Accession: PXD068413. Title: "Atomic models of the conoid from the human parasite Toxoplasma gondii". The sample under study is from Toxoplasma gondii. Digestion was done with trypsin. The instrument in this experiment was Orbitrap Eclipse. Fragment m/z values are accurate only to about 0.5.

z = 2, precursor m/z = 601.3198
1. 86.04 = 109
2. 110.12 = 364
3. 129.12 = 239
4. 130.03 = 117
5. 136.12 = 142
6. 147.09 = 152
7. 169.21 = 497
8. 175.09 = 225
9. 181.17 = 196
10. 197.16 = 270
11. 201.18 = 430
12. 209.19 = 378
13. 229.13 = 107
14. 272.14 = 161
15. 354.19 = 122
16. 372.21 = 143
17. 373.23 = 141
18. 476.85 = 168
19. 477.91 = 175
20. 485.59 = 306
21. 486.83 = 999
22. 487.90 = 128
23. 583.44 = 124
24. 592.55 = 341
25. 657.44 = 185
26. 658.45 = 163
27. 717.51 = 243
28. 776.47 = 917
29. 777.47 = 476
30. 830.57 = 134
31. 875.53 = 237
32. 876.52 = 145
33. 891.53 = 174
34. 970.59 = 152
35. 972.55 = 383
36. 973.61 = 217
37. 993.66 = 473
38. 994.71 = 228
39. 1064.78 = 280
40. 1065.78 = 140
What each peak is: 175.09 (y1), 717.51 (y7), 830.57 (y8), 993.66 (y9), 1064.78 (y10), 209.19 (b2), 372.21 (b3), 485.59 (b4), 354.19 (b3-H2O), 181.17 (a2), 592.55 (p-H2O^2), 86.04 (imm L/I), 136.12 (imm Y), 994.71 (y9+i), 1065.78 (y10+i)
Call: HAYIAGTLAER (prob. 99%)
Molecular formula: C53H84N16O16
Intensity explained: 33%
Protein: Domain K-type RNA binding proteins family protein (TGME49_235930, A0A125YQ54)
Position in protein: 324-334
Protein's organism: Toxoplasma gondii
Precursor neutral mass: 1200.625 Da
Stretches of unproven order: A5-E10